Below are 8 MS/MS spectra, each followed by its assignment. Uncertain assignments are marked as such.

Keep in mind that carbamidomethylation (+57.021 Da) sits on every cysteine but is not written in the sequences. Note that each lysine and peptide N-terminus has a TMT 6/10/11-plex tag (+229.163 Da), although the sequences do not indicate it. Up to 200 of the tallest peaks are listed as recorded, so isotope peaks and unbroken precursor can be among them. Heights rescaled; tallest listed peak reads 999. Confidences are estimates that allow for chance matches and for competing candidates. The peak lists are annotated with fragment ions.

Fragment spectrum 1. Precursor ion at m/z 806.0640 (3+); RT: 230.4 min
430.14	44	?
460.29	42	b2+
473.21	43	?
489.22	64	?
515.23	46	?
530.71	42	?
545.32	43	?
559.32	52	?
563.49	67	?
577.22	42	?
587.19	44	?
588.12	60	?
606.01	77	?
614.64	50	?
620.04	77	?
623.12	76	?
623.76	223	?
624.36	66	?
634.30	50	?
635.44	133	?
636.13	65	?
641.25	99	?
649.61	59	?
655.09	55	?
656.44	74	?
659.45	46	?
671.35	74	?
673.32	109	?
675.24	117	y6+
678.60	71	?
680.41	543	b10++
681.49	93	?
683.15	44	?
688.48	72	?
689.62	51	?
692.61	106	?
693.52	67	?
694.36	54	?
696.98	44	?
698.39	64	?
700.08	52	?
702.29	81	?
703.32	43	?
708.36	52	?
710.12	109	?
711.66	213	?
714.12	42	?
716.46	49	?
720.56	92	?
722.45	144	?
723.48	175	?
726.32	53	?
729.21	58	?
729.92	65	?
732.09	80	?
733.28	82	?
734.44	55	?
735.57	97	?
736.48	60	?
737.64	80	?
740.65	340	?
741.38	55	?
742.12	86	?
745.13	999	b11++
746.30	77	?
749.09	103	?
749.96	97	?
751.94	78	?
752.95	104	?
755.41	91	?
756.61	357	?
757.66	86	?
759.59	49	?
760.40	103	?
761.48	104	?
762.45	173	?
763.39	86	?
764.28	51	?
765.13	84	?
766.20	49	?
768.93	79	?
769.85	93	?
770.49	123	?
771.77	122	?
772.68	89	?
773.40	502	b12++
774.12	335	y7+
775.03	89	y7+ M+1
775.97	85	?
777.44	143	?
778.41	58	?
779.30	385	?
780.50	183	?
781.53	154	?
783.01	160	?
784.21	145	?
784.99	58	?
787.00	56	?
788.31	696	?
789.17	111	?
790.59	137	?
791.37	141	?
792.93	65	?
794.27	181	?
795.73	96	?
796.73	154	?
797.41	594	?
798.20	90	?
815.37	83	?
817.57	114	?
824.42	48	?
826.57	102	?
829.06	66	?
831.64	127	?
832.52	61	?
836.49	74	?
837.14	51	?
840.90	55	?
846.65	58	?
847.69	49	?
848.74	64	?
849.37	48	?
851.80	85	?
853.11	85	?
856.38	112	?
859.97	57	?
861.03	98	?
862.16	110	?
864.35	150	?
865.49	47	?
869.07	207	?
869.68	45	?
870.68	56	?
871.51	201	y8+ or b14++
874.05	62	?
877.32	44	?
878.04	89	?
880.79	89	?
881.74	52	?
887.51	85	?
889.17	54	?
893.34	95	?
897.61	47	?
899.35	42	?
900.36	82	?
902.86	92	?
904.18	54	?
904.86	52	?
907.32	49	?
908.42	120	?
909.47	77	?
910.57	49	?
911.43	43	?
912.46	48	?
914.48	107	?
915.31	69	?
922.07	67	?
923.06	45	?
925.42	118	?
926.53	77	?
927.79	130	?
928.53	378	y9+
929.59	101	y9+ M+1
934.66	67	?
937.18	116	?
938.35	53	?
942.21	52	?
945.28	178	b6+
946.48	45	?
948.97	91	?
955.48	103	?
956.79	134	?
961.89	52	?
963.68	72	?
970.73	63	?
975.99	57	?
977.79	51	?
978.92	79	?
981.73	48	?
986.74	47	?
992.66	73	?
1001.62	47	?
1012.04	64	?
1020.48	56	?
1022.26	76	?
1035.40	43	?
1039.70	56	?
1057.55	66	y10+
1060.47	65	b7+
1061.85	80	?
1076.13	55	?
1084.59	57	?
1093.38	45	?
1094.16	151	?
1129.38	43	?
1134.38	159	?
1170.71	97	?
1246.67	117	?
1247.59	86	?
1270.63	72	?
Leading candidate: TEDIEQDGELEGPVIDESVL
Posterior probability: 75%

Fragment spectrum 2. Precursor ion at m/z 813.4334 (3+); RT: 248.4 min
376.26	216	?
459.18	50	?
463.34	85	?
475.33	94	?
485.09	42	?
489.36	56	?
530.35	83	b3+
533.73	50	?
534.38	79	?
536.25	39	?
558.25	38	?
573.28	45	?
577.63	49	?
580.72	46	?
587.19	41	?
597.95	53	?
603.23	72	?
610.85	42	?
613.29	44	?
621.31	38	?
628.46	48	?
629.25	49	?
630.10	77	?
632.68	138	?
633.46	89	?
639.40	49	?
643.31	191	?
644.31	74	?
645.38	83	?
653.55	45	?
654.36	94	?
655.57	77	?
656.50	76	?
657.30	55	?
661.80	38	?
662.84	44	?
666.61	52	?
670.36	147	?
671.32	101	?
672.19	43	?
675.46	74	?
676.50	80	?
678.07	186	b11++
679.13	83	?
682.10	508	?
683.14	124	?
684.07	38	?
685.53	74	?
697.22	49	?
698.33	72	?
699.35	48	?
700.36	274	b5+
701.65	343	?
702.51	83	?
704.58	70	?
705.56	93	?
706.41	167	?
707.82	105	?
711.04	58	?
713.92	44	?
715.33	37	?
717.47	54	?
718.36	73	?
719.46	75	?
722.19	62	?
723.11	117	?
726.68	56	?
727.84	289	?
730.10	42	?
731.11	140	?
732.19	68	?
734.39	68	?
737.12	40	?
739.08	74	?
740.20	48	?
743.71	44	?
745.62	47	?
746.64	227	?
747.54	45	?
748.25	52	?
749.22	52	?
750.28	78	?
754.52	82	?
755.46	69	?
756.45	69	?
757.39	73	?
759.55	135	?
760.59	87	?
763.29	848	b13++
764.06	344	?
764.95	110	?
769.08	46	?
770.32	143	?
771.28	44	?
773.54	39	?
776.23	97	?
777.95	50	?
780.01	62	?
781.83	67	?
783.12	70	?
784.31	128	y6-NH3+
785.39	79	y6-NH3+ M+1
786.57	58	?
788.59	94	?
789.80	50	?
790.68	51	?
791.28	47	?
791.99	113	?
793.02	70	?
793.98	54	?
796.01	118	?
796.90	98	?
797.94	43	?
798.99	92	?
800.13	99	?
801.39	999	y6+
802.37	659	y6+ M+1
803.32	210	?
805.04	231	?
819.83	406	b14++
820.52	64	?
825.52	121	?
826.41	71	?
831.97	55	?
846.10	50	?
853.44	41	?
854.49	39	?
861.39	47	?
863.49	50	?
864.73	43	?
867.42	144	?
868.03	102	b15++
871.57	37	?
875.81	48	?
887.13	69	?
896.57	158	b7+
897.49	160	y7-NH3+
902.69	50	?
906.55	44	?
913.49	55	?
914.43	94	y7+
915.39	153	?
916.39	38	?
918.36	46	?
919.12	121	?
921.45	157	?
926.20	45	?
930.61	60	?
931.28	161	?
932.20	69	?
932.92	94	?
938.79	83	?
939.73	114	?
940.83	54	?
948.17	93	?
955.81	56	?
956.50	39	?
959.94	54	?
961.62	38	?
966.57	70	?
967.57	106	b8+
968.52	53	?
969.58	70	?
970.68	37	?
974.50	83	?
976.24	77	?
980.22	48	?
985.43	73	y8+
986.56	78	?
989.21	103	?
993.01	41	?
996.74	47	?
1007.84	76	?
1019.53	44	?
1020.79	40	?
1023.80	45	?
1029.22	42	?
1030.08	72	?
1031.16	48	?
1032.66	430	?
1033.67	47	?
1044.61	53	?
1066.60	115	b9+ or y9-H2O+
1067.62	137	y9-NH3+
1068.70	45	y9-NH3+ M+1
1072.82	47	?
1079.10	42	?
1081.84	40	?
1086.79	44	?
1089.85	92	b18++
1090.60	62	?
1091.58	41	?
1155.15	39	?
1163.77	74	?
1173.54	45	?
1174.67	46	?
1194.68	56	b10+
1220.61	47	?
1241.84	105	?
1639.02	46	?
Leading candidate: NSVGLPVAVQCVALPWQEEL
Posterior probability: 90%

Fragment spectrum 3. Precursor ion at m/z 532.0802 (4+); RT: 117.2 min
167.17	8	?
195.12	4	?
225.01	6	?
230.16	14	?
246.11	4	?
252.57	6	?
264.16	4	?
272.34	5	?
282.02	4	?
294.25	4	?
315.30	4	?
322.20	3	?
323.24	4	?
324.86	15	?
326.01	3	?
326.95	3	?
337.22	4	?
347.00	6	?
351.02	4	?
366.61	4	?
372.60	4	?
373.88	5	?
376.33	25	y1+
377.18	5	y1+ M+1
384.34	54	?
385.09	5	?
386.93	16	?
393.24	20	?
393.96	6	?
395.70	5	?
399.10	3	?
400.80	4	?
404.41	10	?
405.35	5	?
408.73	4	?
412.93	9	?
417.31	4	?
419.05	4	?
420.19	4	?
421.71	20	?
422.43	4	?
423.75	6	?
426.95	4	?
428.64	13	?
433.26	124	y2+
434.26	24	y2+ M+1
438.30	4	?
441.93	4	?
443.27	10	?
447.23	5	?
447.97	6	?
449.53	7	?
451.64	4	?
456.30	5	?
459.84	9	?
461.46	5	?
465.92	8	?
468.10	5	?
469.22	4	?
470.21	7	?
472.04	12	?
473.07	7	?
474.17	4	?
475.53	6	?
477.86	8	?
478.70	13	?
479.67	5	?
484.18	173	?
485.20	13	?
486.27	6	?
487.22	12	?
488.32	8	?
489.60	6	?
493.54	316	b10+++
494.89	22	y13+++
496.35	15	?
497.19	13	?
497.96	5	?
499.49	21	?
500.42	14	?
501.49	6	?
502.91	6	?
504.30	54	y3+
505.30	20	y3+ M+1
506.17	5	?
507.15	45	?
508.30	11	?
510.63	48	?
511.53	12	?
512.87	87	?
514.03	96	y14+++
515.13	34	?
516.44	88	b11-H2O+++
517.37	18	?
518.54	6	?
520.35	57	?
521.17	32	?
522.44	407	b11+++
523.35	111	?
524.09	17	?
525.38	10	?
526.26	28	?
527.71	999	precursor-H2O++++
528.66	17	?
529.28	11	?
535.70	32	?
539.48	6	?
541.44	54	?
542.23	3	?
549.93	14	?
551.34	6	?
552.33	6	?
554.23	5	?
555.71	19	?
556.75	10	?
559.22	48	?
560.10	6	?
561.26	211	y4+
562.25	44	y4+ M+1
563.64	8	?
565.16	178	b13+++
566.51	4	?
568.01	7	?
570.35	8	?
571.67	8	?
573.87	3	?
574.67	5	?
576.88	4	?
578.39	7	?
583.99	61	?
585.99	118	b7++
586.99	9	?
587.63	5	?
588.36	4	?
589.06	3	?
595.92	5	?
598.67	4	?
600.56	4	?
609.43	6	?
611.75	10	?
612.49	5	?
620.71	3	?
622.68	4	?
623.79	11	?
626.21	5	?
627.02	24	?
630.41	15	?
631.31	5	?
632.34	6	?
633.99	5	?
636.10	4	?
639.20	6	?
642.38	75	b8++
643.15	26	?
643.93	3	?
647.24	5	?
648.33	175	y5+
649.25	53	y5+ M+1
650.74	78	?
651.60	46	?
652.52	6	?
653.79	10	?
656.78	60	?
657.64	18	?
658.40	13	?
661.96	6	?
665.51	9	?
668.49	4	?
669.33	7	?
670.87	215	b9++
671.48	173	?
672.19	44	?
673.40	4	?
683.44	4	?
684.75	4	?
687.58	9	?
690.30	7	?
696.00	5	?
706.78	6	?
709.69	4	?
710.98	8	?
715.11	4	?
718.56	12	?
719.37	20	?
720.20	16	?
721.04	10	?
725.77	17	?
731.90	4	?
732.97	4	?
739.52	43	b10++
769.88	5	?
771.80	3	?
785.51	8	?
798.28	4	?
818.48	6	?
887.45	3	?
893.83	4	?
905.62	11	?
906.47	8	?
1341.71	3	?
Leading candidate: KGQITAILGHSGAGK
Posterior probability: 99%

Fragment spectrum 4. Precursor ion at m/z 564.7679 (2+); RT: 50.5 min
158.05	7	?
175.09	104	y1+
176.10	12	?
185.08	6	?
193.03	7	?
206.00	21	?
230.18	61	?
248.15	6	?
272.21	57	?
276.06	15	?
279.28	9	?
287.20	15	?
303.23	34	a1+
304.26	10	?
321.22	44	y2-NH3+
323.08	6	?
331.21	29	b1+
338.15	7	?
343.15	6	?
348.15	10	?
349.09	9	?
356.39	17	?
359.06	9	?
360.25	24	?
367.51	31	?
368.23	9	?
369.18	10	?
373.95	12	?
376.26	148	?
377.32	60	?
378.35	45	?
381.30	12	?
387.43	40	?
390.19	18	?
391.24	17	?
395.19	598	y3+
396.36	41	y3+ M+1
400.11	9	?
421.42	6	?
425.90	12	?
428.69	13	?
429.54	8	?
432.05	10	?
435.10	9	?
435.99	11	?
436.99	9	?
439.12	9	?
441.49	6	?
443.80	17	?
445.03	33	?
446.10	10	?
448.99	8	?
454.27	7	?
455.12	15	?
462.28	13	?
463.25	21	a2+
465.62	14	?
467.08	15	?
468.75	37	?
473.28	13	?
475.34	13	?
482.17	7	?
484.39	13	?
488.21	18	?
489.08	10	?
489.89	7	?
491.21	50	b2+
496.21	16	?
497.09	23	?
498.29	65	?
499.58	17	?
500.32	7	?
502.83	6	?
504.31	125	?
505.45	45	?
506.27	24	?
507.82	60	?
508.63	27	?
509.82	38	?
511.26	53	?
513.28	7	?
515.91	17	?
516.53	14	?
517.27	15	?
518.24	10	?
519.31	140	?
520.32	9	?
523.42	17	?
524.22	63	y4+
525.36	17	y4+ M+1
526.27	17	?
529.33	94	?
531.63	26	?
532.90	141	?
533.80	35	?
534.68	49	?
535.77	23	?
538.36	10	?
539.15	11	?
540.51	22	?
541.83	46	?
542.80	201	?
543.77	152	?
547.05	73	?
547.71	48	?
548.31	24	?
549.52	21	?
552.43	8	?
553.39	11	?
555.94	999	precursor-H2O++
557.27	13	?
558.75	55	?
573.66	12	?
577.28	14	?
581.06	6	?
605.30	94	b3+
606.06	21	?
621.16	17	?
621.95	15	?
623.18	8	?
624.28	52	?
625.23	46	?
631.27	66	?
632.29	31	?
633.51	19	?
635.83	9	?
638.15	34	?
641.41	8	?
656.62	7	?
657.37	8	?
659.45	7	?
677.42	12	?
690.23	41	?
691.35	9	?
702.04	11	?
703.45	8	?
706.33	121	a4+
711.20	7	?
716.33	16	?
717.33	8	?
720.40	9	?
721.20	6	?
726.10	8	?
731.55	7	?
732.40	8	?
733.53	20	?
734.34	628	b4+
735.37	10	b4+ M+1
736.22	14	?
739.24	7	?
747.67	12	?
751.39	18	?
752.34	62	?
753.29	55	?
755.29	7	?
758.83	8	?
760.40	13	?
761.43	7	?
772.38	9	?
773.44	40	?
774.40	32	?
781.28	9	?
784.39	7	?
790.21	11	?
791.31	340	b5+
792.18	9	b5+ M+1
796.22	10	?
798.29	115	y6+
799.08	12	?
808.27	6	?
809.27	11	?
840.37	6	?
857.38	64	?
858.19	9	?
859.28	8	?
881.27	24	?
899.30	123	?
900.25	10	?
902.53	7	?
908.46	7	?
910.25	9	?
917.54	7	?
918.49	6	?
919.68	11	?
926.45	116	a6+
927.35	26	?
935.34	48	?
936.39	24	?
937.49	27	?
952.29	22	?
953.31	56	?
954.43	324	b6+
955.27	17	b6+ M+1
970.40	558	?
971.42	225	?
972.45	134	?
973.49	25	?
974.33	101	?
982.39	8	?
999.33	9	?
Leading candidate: TCNEGYR
Posterior probability: 99%

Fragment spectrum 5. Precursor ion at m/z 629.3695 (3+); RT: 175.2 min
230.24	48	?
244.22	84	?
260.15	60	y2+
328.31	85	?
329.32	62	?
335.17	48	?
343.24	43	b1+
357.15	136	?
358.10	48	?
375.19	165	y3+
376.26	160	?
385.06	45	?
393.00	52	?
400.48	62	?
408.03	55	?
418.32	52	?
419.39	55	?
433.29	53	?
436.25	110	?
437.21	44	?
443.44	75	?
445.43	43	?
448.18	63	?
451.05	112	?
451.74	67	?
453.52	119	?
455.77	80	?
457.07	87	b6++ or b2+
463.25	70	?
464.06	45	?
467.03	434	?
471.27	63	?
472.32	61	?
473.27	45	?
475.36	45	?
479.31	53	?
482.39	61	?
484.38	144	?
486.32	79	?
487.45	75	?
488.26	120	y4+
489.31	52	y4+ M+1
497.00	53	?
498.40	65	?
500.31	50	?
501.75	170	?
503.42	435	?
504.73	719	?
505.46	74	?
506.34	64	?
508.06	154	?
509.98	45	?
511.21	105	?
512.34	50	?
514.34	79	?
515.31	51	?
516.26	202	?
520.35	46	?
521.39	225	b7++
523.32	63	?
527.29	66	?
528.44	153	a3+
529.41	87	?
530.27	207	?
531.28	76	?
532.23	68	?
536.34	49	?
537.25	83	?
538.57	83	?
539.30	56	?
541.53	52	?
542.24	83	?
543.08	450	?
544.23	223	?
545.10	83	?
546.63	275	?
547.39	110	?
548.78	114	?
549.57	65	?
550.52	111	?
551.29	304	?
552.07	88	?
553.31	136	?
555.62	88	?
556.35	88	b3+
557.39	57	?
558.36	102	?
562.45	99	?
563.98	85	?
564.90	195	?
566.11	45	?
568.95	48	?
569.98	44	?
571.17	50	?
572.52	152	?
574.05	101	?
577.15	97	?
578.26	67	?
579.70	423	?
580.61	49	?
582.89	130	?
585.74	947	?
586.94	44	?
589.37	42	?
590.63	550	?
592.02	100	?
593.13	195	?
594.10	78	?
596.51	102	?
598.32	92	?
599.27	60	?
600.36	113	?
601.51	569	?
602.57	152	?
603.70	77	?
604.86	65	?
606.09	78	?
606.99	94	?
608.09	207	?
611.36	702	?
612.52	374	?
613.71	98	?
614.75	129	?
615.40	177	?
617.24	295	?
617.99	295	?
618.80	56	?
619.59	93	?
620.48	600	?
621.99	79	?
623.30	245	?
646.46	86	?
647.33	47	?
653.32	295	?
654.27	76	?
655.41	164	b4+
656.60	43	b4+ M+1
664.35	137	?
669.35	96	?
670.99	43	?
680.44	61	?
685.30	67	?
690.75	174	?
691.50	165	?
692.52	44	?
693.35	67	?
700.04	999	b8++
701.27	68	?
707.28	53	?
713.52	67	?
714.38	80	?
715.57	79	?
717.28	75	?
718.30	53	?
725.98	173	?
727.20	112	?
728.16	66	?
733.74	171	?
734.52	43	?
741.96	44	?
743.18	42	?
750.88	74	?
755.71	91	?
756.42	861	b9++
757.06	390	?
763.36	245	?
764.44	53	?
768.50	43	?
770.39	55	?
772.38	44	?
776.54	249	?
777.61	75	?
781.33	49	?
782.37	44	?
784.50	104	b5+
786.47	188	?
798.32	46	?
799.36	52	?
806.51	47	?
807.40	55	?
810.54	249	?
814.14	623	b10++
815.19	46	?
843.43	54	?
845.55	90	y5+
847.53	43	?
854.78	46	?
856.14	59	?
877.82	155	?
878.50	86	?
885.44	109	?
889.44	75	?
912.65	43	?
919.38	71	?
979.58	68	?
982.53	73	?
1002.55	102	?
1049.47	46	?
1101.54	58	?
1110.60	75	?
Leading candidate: LNVVEQEKIDQL
Posterior probability: 99%

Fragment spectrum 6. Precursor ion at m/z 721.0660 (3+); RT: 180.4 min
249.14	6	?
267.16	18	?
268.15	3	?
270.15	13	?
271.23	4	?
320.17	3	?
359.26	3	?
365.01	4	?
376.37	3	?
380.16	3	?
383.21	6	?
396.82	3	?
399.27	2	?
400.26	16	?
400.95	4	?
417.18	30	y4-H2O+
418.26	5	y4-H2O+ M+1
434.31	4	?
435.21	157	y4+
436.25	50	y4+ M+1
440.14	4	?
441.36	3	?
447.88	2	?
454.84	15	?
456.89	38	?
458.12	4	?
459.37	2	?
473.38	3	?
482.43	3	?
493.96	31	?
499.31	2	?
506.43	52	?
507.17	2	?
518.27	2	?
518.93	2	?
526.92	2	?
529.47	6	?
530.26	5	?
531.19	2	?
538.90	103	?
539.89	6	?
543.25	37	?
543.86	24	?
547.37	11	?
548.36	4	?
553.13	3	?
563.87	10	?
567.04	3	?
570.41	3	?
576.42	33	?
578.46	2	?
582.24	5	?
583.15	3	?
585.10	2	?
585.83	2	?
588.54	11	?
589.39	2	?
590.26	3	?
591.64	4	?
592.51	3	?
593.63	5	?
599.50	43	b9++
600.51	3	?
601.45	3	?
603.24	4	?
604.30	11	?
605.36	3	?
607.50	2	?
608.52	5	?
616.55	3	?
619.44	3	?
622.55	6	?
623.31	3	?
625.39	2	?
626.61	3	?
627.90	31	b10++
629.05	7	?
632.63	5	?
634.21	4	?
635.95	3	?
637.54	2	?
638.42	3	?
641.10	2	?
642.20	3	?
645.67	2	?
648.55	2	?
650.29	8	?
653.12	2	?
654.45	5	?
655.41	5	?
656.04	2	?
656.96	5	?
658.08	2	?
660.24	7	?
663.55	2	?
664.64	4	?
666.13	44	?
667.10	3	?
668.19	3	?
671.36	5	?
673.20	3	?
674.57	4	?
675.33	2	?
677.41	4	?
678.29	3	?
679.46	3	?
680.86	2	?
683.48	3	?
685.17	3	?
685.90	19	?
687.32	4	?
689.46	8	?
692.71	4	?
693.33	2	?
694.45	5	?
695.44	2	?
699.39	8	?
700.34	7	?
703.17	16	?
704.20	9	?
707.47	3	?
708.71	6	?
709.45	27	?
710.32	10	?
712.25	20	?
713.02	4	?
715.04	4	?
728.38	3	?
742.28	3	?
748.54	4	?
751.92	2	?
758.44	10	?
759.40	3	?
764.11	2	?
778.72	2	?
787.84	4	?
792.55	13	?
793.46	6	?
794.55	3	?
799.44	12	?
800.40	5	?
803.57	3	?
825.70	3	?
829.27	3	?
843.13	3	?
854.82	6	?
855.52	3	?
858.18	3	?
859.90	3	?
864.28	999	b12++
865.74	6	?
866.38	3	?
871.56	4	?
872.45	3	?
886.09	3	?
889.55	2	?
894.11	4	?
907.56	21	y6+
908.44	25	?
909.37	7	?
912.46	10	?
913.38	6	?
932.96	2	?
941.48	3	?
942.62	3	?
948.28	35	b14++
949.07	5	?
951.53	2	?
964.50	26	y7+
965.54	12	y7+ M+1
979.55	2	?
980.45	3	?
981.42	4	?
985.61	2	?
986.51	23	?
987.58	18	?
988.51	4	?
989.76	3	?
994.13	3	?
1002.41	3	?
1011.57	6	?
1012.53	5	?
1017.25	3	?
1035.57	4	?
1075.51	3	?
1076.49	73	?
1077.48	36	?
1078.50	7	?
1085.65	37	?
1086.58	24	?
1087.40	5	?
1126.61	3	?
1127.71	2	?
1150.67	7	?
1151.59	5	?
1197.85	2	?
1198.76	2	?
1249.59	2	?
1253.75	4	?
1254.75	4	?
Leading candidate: EIQQALVDAGDKPATF
Posterior probability: 90%

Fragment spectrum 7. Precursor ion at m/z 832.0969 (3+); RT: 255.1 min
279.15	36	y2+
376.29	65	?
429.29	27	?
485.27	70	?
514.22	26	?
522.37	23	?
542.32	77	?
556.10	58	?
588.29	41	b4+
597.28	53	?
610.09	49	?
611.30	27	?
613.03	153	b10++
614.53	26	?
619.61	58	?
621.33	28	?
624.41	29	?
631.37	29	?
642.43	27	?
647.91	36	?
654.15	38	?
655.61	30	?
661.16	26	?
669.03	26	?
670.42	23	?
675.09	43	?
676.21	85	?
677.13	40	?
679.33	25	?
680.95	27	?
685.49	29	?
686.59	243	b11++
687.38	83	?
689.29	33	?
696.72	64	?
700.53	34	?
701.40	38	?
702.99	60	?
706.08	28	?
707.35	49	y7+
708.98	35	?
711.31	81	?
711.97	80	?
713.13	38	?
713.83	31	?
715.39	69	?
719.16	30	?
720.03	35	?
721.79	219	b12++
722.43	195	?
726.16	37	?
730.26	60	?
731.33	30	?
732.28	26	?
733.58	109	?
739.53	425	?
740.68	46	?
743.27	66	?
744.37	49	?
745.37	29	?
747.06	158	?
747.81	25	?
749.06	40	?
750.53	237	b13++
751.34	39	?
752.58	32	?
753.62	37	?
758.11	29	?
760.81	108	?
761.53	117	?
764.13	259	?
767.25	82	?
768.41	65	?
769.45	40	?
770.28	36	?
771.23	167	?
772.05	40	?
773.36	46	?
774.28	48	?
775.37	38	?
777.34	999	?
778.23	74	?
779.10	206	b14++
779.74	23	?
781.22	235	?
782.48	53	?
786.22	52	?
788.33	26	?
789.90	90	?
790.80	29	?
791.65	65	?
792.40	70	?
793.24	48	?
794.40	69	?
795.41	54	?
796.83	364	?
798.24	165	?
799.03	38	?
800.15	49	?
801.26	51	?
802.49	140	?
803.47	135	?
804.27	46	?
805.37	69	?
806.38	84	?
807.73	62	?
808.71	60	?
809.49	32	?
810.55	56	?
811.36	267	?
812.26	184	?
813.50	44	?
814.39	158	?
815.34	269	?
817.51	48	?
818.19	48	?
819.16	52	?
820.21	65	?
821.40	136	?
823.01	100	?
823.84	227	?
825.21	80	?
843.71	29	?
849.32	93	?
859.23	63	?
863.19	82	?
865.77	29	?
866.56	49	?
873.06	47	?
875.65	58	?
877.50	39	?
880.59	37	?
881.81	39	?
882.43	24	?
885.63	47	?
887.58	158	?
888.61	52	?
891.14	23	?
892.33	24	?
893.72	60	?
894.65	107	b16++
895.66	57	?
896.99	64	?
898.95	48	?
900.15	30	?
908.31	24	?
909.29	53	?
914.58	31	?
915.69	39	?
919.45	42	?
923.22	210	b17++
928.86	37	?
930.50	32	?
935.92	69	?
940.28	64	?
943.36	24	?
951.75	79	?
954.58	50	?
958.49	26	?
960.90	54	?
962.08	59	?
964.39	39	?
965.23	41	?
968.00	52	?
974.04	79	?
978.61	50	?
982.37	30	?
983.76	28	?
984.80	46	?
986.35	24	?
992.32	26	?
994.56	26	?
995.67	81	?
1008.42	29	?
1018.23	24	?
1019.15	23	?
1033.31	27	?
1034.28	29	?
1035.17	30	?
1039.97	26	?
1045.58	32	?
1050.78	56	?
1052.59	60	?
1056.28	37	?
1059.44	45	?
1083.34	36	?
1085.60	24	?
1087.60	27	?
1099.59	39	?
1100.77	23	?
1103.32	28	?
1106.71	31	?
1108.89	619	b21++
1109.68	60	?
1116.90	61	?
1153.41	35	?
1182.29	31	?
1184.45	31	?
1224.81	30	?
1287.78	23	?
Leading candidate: DGSVPLLAEIFAGGCAGGSQVIF
Posterior probability: 60%

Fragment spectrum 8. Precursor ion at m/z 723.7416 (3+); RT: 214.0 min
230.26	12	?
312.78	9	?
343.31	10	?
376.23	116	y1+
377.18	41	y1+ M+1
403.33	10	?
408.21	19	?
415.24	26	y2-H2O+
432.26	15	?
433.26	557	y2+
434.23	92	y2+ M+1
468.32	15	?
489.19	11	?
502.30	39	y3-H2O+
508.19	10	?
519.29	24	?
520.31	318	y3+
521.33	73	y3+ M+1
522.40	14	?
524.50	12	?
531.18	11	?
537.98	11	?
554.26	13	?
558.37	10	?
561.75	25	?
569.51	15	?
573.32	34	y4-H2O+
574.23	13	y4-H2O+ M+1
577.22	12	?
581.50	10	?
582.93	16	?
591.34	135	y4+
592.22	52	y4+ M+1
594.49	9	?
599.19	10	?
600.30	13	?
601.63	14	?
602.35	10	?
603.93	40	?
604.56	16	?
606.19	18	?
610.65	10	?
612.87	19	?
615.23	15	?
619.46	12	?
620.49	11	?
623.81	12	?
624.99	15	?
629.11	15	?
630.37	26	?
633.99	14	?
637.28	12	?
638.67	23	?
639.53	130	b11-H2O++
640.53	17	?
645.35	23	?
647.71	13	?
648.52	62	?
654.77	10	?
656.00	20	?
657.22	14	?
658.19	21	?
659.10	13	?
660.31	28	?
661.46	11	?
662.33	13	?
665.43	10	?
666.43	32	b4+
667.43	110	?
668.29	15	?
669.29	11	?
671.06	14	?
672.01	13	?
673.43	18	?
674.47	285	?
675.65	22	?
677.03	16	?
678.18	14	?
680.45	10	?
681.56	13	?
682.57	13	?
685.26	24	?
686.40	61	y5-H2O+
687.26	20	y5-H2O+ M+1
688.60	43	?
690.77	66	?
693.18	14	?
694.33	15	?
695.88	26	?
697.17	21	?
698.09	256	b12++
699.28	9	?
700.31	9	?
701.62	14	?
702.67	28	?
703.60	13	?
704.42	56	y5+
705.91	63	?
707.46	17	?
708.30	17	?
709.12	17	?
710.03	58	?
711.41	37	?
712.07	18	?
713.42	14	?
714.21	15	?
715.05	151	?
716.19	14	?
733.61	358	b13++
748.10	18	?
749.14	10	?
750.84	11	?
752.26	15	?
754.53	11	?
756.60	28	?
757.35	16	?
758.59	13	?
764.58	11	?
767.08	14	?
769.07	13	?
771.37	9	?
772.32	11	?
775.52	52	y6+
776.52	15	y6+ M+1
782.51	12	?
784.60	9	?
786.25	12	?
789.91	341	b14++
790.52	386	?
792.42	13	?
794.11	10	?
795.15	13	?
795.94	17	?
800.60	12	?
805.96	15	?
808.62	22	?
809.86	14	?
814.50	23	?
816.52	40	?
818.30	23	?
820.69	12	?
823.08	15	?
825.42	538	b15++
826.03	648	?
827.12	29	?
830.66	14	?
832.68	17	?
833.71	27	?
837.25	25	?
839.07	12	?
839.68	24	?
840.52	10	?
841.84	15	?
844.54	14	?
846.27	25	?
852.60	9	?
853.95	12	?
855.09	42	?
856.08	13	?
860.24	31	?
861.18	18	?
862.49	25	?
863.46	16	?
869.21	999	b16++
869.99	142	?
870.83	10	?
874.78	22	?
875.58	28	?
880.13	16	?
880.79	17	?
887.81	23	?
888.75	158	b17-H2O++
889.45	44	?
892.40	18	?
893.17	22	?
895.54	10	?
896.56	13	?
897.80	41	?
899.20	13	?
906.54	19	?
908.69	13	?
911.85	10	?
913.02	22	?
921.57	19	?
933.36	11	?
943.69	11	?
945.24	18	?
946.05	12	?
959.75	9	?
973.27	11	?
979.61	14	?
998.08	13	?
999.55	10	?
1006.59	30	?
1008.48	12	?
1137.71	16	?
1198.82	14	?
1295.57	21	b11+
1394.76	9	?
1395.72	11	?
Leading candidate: TFSTTGALESAVAIASGK
Posterior probability: 99%

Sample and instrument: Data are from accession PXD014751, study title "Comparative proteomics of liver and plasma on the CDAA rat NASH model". The sample originates from Rattus norvegicus. Rats were fed a choline-deficient L-amino acid-defined (CDAA) diet with cholesterol to induce NASH or a choline-supplemented (CSAA) control diet, and liver and plasma were profiled by TMT proteomics at 12 weeks to find fibrosis-predictive plasma biomarkers. Healthy and diseased animals were distributed equally across TMT plexes, and the results were integrated with liver RNA-Seq and histology. Enzyme used for proteolysis: trypsin. For these measurements the instrument was Orbitrap Fusion Lumos and fragmentation was done by CID. Fragments were measured at unit resolution, so match them within 0.5 m/z.